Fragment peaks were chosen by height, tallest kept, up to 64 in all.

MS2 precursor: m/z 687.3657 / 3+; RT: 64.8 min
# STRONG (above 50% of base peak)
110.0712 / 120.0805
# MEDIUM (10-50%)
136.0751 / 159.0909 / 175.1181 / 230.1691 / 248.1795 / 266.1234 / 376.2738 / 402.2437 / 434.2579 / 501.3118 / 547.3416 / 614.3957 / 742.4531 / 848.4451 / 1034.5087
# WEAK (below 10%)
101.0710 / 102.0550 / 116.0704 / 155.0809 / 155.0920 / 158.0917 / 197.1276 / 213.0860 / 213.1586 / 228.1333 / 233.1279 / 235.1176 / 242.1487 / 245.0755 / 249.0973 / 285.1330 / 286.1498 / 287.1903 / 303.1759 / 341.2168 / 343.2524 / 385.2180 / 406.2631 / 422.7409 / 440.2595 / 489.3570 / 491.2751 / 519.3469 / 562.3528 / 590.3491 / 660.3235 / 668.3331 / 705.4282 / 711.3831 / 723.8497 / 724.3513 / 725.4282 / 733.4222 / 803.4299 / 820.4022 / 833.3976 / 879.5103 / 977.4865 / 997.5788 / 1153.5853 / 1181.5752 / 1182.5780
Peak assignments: 101.0710 imm. Q; 102.0550 imm. E; 110.0712 imm. H; 120.0805 imm. F; 158.0917 y1-NH3; 159.0909 imm. W; 175.1181 y1; 213.1586 LV internal; 228.1333 VQ internal; 230.1691 tag ion; 242.1487 QL internal; 245.0755 DE internal; 266.1234 HQ internal; 285.1330 FH internal; 286.1498 y2-NH3; 287.1903 b1; 303.1759 y2; 341.2168 QLV internal; 385.2180 y3-NH3; 402.2437 y3; 406.2631 a2; 434.2579 b2; 440.2595 y7 2+; 501.3118 y4; 519.3469 a3; 547.3416 b3; 614.3957 y5; 705.4282 a4; 723.8497 b10 2+; 724.3513 b10 2+ 13C; 725.4282 y6-NH3; 733.4222 b4; 742.4531 y6; 848.4451 b5; 879.5103 y7; 977.4865 b6; 1034.5087 b7; 1153.5853 a8; 1181.5752 b8; 1182.5780 b8 13C
Top candidate: [+229.1629]-GFLWDEGFHQLVVQR (secure, 99%)
Mods: a TMT 6/10/11-plex tag on the N-terminus | Chemical formula: C94[13C]4H143N24[15N]O24 | Precursor error: -4.3 ppm | Share of listed intensity explained: 79% | Bond coverage: 14 of 14 | Protein's organism: Mus musculus | Precursor neutral mass: 2059.075 Da

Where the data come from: Species of origin: Mus musculus. Proteins were digested with trypsin. MS2 spectra: HCD, acquired on Q Exactive Plus.